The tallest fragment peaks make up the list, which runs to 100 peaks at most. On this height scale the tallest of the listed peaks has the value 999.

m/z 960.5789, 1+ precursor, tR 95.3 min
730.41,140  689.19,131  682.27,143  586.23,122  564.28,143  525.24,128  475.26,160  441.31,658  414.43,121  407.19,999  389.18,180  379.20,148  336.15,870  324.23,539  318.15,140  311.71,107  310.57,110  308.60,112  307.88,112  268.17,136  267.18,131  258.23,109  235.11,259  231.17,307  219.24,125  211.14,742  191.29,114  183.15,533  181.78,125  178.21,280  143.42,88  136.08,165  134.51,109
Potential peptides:
1. TAYAIPILV: 98%
Modified residues: none
Formula: C47H77N9O12
Monoisotopic mass: 959.5692 Da
Precursor error: +2.6 ppm
Matched intensity: 67%
Bond coverage: 4 of 8
Protein: Sodium-coupled neutral amino acid transporter 4 (SLC38A4, Q969I6)
Position in protein: 332-340
Peak identities: 136.08: immonium Y | 183.15: int. IP-28 | 211.14: int. IP | 231.17: y2 | 235.11: int. AY | 324.23: int. IPI | 336.15: b3 | 379.20: a4 | 389.18: b4-18 | 407.19: b4 | 441.31: y4 | 730.41: b7

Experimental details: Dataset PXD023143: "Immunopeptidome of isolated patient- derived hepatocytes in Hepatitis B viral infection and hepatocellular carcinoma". The origin of the sample is Homo sapiens. Conditions of this sample: extract: HLA-I bound peptides (immunoprecipitation). The workflow contained no protease digestion step. The fragmentation method was HCD, and the measurements were made on Orbitrap Fusion Lumos.